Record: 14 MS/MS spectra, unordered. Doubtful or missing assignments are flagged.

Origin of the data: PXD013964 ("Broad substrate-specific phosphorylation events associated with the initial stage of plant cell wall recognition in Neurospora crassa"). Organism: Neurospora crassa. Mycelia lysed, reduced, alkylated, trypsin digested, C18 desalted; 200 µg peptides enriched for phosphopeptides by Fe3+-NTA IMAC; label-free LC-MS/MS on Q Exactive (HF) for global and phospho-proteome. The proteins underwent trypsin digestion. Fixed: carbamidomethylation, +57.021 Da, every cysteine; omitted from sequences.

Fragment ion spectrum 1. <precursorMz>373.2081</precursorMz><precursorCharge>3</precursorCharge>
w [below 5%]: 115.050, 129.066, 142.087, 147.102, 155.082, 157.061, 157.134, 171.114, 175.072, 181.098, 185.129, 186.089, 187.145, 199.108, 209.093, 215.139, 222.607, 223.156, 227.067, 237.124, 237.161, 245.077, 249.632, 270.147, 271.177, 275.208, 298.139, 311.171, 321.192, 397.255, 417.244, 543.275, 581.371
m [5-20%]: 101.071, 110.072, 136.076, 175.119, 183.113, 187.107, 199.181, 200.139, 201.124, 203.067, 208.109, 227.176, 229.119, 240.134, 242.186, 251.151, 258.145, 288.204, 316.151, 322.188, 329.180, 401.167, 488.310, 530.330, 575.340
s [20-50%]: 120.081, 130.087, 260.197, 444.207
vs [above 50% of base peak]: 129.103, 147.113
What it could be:
1. AKEDVSDLLK 99%
Interpreted peaks: 129.103 (y1-H2O), 147.113 (y1), 260.197 (y2), 130.087 (y1-NH3), 444.207 (b4), 316.151 (int(SDL)), 488.310 (y4), 575.340 (y5), 200.139 (b2), 242.186 (y2-H2O), 183.113 (b2-NH3), 329.180 (b3), 298.139 (int(SDL-H2O)), 222.607 (b4++), 187.145 (y3++), 543.275 (b5), 311.171 (b3-H2O)

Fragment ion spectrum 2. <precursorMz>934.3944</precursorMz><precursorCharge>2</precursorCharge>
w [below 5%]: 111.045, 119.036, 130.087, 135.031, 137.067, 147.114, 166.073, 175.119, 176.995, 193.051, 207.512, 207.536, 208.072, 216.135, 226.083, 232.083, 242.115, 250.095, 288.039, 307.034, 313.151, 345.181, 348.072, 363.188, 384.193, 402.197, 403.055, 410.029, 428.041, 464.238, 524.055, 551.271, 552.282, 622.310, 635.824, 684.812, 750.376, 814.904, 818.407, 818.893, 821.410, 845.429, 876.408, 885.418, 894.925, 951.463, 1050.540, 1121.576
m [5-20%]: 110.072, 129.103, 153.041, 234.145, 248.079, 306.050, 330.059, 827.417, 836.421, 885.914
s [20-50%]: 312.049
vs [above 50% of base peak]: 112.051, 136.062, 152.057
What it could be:
1. ATSAAPS[+79.9663]RASS[+79.9663]VASTESK 25%
2. ATSAAPSRAS[+79.9663]S[+79.9663]VASTESK 20%
3. ATSAAPS[+79.9663]RAS[+79.9663]SVASTESK 20%
4. ATS[+79.9663]AAPSRASS[+79.9663]VASTESK 10%
Interpreted peaks under the best match: 234.145 (y2), 129.103 (y1-H2O), 147.114 (y1), 551.271 (y5), 622.310 (y6), 216.135 (y2-H2O), 313.151 (b4-H2O), 384.193 (b5-H2O), 885.418 (prec-H3PO4++), 130.087 (y1-NH3), 242.115 (b3-H2O), 464.238 (y4), 363.188 (y3), 345.181 (y3-H2O), 684.812 (y13-H3PO4++), 402.197 (b5)

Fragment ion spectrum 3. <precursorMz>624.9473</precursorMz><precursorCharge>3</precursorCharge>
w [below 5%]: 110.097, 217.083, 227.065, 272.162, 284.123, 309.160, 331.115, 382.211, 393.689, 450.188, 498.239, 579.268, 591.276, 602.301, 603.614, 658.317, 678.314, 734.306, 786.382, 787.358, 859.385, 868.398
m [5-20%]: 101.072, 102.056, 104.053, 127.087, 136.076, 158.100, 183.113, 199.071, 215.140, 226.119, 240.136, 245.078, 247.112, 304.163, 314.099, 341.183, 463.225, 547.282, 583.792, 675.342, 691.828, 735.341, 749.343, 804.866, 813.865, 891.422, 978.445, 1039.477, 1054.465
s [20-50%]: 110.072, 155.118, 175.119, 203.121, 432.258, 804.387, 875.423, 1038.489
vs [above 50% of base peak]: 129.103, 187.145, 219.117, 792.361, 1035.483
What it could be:
1. M[+15.9949]VEDSEKYAEQDKER 99%
Interpreted peaks: 219.117 (a2), 875.423 (y7), 1038.489 (y8), 432.258 (y3), 175.119 (y1), 804.387 (y6), 675.342 (y5), 813.865 (y13++), 136.076 (imm(Y)), 102.056 (imm(E)), 583.792 (y9++), 804.866 (y13-H2O++), 691.828 (y11++), 749.343 (y12++), 547.282 (y4), 104.053 (imm(M)), 247.112 (b2), 304.163 (y2), 101.072 (imm(Q)), 183.113 (b2-CH4SO), 658.317 (y5-NH3), 393.689 (y6-H2O++), 786.382 (y6-H2O), 787.358 (y6-NH3), 603.614 (prec-CH4SO+++)

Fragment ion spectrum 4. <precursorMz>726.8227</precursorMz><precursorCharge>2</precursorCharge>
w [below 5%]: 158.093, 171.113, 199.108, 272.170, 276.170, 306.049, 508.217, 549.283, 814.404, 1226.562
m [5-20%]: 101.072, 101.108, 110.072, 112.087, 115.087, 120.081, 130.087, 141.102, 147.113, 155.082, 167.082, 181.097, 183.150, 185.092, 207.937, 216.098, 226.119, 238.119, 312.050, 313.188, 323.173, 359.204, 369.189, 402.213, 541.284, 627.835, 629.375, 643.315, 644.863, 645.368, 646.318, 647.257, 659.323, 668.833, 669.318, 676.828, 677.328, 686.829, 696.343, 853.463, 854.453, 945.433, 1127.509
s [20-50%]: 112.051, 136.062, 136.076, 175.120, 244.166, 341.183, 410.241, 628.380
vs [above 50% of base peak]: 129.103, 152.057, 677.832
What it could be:
1. KVDENEVMPS[+79.9663]PK 99%
Interpreted peaks: 129.103 (y1-H2O), 677.832 (prec-H3PO4++), 410.241 (y4-H3PO4), 244.166 (y2), 147.113 (y1), 1127.509 (y10-H3PO4), 130.087 (y1-NH3), 945.433 (b8), 313.188 (y3-H3PO4), 541.284 (y5-H3PO4), 101.108 (a1), 508.217 (y4)

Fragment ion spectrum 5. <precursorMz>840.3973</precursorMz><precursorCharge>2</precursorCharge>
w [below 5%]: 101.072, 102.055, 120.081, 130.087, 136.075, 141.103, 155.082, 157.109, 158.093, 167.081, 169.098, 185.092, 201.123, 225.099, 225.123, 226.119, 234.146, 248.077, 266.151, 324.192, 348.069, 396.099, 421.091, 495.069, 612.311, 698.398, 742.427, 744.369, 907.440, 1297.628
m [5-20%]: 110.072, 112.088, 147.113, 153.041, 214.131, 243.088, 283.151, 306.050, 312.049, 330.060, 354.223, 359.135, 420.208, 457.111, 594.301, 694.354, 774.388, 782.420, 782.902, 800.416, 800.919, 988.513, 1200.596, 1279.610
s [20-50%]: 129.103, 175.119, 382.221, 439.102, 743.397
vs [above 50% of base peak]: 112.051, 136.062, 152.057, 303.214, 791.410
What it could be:
1. RGS[+79.9663]VPDLTAGGGGGDKR 90%
Interpreted peaks: 303.214 (y2), 791.410 (prec-H3PO4++), 175.119 (y1), 382.221 (b4-H3PO4), 1279.610 (b15-H3PO4), 594.301 (b6-H3PO4), 283.151 (b3-H3PO4), 988.513 (y11), 1200.596 (y13), 214.131 (b2), 112.088 (imm(R-NH3)), 774.388 (y9), 158.093 (y1-NH3), 157.109 (y1-H2O)

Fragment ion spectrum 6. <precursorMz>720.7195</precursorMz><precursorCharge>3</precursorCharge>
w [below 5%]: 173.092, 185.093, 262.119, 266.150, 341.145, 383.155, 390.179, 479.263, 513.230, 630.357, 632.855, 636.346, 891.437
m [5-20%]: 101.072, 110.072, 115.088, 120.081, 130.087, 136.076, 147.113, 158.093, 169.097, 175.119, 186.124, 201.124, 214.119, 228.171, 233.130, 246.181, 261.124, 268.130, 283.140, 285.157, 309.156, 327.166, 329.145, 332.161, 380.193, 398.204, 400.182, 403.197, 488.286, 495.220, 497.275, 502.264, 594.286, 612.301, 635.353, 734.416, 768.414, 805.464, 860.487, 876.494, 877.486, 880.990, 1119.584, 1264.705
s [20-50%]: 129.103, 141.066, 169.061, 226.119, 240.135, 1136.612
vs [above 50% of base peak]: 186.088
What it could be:
1. ANVDPQTAVKPYAAVFNQVK 99%
Interpreted peaks: 186.088 (b2), 129.103 (y1-H2O), 1136.612 (y10), 169.061 (b2-NH3), 226.119 (int(PQ)), 398.204 (int(PQTA)), 120.081 (imm(F)), 327.166 (int(PQT)), 635.353 (y5), 880.990 (y16++), 136.076 (imm(Y)), 497.275 (int(PQTAV)), 147.113 (y1), 1264.705 (y11), 101.072 (imm(Q)), 285.157 (b3), 186.124 (int(NV-CO)), 876.494 (y8), 158.093 (a2), 805.464 (y7), 233.130 (int(PY-CO)), 403.197 (int(PYAA)), 488.286 (y4), 309.156 (int(PQT-H2O)), 246.181 (y2), 329.145 (int(NVD)), 734.416 (y6), 268.130 (b3-NH3), 130.087 (y1-NH3), 332.161 (int(PYA)), 502.264 (int(PYAAV)), 400.182 (b4), 228.171 (y2-H2O), 214.119 (int(NV)), 1119.584 (y10-NH3), 261.124 (int(PY)), 383.155 (b4-NH3), 341.145 (int(DPQ)), 390.179 (int(FNQ)), 173.092 (int(TA)), 262.119 (int(FN)), 632.855 (y11++)

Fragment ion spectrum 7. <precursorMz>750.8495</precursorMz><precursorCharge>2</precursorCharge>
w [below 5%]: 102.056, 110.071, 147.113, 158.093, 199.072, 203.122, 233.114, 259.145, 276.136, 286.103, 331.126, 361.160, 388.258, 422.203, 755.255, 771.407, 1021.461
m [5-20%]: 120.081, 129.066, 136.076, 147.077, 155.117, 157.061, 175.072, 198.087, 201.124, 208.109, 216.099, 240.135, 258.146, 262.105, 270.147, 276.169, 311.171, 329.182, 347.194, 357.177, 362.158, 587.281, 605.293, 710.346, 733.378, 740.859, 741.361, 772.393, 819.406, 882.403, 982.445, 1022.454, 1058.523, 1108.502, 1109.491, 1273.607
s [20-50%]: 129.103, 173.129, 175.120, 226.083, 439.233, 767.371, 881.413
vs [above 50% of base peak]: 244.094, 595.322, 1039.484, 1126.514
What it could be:
1. SSSISGTNGDGVYTR 99%
Interpreted peaks: 1126.514 (y11), 595.322 (y5), 244.094 (b3-H2O), 1039.484 (y10), 175.120 (y1), 173.129 (int(SI-CO)), 439.233 (y3), 881.413 (y8), 767.371 (y7), 262.105 (b3), 157.061 (b2-H2O), 201.124 (int(SI)), 240.135 (int(ISG-H2O)), 276.169 (y2), 1109.491 (y11-NH3), 357.177 (b4-H2O), 175.072 (b2), 147.077 (a2), 1108.502 (y11-H2O), 258.146 (int(ISG)), 198.087 (int(TN-H2O)), 136.076 (imm(Y)), 216.099 (int(TN)), 1022.454 (y10-NH3), 710.346 (y6), 422.203 (y3-NH3), 259.145 (y2-NH3), 158.093 (y1-NH3), 1021.461 (y10-H2O)

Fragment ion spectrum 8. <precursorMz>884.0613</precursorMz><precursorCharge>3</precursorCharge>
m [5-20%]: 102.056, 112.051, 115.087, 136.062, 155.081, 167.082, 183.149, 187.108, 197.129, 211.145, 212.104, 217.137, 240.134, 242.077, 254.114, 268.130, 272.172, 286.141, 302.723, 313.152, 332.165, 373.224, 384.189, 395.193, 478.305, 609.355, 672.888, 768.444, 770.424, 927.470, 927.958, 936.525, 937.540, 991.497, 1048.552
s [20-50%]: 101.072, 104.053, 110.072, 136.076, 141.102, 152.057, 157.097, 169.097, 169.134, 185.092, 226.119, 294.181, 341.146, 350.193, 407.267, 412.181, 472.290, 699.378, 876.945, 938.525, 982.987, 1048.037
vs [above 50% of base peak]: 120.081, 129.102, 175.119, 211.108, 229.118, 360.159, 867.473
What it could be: no reliable match

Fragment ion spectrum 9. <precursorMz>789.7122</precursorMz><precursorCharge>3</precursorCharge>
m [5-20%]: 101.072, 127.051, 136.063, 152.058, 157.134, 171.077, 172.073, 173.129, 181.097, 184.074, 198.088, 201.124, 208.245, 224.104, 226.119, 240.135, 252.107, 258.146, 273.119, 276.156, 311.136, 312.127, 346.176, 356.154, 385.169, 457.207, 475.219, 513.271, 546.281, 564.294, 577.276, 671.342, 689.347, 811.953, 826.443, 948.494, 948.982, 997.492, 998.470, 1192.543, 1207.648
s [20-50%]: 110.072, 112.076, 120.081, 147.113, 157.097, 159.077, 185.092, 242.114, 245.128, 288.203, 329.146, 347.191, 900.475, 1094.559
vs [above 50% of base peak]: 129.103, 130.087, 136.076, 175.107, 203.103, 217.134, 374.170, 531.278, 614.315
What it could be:
1. TTGNPFETTLIGHSAKT[+79.9663]PSAEK 90%
Interpreted peaks: 130.087 (y1-NH3), 531.278 (y5), 203.103 (b2), 175.107 (a2), 129.103 (y1-H2O), 614.315 (y6-H3PO4), 374.170 (b4), 217.134 (int(PF-CO)), 242.114 (b3-H2O), 185.092 (b2-H2O), 110.072 (imm(H)), 245.128 (int(PF)), 120.081 (imm(F)), 147.113 (y1), 159.077 (int(TG)), 347.191 (y3), 900.475 (y9-H3PO4), 1094.559 (y11-H3PO4), 948.494 (y18-H3PO4++), 273.119 (int(TGN)), 513.271 (y5-H2O), 475.219 (int(PFET)), 689.347 (int(PFETTL)), 826.443 (y16-H3PO4++), 258.146 (y2-H2O), 998.470 (y9), 356.154 (b4-H2O), 1192.543 (y11), 1207.648 (y12-H3PO4), 276.156 (y2), 172.073 (int(GN)), 997.492 (y18++)

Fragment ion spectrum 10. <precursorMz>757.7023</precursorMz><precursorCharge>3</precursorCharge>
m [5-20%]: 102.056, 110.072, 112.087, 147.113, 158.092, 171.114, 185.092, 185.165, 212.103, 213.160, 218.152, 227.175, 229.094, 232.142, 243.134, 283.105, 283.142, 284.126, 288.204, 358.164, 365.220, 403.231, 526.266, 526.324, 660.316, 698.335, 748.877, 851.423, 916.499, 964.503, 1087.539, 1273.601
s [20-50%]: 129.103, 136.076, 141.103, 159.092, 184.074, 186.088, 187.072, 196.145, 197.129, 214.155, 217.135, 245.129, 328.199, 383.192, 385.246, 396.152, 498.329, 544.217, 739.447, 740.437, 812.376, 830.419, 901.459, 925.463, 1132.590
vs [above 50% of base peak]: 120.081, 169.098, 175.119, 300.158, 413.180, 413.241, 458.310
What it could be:
1. [+42.0106]-AANNMVNPAVDPALEDELFAK 90%
Interpreted peaks: 413.180 (b4), 120.081 (imm(F)), 544.217 (b5), 129.103 (y1-H2O), 1132.590 (y10), 396.152 (b4-NH3), 365.220 (y3), 185.092 (b2), 964.503 (y8), 147.113 (y1), 102.056 (imm(E)), 851.423 (y7), 218.152 (y2), 748.877 (y14-H2O++)

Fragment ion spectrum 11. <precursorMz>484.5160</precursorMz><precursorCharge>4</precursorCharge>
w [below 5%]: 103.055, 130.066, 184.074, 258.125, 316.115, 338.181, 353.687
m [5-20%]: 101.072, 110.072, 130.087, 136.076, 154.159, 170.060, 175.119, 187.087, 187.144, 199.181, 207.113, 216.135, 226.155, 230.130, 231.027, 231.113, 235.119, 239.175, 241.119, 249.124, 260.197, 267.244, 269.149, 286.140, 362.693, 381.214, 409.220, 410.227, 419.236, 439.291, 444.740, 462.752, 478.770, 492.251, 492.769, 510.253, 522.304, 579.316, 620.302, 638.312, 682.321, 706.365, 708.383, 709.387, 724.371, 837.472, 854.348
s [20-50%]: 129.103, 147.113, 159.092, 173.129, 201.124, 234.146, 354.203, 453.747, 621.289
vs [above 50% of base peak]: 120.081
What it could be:
1. LSPKPHYTLFLQEFSK 90%
Interpreted peaks: 120.081 (imm(F)), 129.103 (y1-H2O), 234.146 (y2), 147.113 (y1), 621.289 (y5-NH3), 201.124 (b2), 453.747 (b8-H2O++), 173.129 (a2), 136.076 (imm(Y)), 381.214 (y3), 130.087 (y1-NH3), 462.752 (b8++), 510.253 (y4), 101.072 (imm(Q)), 235.119 (int(PH)), 638.312 (y5), 216.135 (y2-H2O), 492.251 (y4-H2O), 226.155 (int(PK)), 110.072 (imm(H)), 620.302 (y5-H2O)

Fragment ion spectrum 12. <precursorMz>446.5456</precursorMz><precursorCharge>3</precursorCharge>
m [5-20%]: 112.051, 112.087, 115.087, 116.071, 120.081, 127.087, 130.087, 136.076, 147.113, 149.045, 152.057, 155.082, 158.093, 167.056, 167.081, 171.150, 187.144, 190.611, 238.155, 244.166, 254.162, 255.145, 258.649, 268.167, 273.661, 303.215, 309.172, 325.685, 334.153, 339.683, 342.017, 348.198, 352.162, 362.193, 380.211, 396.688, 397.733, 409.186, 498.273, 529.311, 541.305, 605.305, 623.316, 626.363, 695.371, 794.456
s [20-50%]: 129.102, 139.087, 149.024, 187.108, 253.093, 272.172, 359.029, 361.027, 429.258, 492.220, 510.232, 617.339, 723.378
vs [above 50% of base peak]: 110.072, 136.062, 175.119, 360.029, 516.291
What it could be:
1. HDVGTLTSGS[+79.9663]KR 75%
2. HDVGTLTS[+79.9663]GSKR 25%
Interpreted peaks under the best match: 110.072 (imm(H)), 175.119 (y1), 516.291 (y5-H3PO4), 617.339 (y6-H3PO4), 253.093 (b2), 492.220 (b5-H2O), 510.232 (b5), 429.258 (y4-H3PO4), 258.649 (y5-H3PO4++), 112.087 (imm(R-NH3)), 334.153 (b3-H2O), 409.186 (b4), 352.162 (b3), 158.093 (y1-NH3), 303.215 (y2), 309.172 (y6-H3PO4++), 623.316 (b6), 605.305 (b6-H2O)

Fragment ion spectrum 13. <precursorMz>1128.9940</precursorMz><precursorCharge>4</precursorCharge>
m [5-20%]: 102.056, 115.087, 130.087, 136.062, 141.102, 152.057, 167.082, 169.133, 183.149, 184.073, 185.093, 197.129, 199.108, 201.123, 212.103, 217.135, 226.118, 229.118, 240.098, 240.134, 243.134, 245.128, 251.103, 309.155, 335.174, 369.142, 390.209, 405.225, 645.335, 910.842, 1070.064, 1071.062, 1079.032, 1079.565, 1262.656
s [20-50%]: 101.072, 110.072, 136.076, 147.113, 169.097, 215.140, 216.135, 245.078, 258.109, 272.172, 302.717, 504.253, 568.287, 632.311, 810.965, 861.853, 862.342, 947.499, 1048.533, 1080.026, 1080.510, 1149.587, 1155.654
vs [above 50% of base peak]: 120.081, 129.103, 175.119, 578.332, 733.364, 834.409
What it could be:
1. TFRYPS[+79.9663]EDEADDENALEVMDEQEQESLITTLTTQNSQR 90%
Interpreted peaks: 834.409 (y7), 120.081 (imm(F)), 733.364 (y6), 175.119 (y1), 1149.587 (y10), 947.499 (y8), 1048.533 (y9), 632.311 (y5), 504.253 (y4), 136.076 (imm(Y)), 861.853 (b15-H3PO4++), 101.072 (imm(Q)), 568.287 (b4), 245.078 (int(ED)), 258.109 (int(EQ)), 215.140 (int(IT)), 240.098 (int(EQ-H2O)), 405.225 (b3), 910.842 (b15++), 1262.656 (y11), 243.134 (int(LE)), 102.056 (imm(E)), 390.209 (y3), 197.129 (int(IT-H2O)), 201.123 (int(SL)), 229.118 (int(EV))

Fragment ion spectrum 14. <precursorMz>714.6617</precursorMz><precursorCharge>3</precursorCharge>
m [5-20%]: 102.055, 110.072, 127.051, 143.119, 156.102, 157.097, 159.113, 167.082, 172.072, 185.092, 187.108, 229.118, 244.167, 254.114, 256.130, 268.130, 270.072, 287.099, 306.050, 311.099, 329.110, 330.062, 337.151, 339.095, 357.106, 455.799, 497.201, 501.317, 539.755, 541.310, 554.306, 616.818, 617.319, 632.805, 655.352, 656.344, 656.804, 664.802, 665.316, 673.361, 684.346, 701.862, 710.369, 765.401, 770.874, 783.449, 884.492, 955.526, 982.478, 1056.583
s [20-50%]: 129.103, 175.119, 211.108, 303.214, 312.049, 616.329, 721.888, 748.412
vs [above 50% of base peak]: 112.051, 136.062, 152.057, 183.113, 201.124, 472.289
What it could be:
1. EVGNDSPSTTTATKNS[+79.9663]PSLR 99%
Interpreted peaks: 201.124 (a2), 472.289 (y4), 175.119 (y1), 211.108 (b2-H2O), 721.888 (y14-H3PO4++), 655.352 (y6-H3PO4), 229.118 (b2), 770.874 (y14++), 268.130 (b3-H2O), 287.099 (int(GND)), 955.526 (y9-H3PO4), 102.055 (a1), 884.492 (y8-H3PO4), 765.401 (y15-H3PO4++), 1056.583 (y10-H3PO4), 783.449 (y7-H3PO4), 497.201 (b5-H2O), 541.310 (y5-H3PO4), 673.361 (y13-H3PO4++), 982.478 (y8)